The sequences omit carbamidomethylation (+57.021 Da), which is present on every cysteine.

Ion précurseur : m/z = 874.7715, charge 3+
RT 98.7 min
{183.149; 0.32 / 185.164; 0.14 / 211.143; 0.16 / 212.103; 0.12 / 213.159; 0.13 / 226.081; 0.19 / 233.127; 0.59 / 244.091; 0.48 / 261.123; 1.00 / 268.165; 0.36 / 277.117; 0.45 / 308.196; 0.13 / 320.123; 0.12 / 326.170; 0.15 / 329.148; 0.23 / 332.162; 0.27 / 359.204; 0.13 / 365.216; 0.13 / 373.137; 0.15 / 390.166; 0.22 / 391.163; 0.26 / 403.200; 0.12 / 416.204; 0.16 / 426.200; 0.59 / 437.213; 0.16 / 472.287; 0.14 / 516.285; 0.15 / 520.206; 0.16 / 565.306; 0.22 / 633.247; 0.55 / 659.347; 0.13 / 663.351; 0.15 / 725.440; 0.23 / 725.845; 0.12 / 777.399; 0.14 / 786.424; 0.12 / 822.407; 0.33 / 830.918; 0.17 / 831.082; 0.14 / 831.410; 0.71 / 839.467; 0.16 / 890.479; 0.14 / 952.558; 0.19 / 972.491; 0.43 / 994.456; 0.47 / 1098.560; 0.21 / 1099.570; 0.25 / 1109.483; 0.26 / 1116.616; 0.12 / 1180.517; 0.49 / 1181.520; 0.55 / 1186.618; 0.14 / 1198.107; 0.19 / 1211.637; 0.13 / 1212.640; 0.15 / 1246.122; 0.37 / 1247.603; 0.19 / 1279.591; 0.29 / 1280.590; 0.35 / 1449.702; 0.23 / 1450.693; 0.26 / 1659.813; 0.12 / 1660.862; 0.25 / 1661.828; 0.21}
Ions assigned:
437.21	y3 +FDR
565.31	y4 +K
822.41	y6 +QE
994.46	y8 +GD
1109.48	y9 +D
1180.52	y10 +A
1279.59	y11 +V
1449.70	y13 +GL
1659.81	y15 +PL
403.20	y6-NH3 2+
831.41	b8-NH3
244.09	ADG internal
268.17	PLG internal
326.17	DPL internal
373.14	DQE internal
1181.52	y10 iso1
1280.59	y11 iso1
1450.69	y13 iso1
Sequences that fit:
  AQAPLGFYDPLGLVADGDQEKFDR [90%]
Chemical formula: C118H176N30O38
Precursor mass error: +6.3 ppm
Species: Phaeodactylum tricornutum
Neutral mass: 2621.293 Da
Termini: one end was not made by the enzyme

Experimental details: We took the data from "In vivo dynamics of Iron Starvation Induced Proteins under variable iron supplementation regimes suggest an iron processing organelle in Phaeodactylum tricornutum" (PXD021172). Sample species: Phaeodactylum tricornutum. Experimental condition: material: cells. Digestion enzyme: trypsin. The peptides were measured on Q Exactive Plus.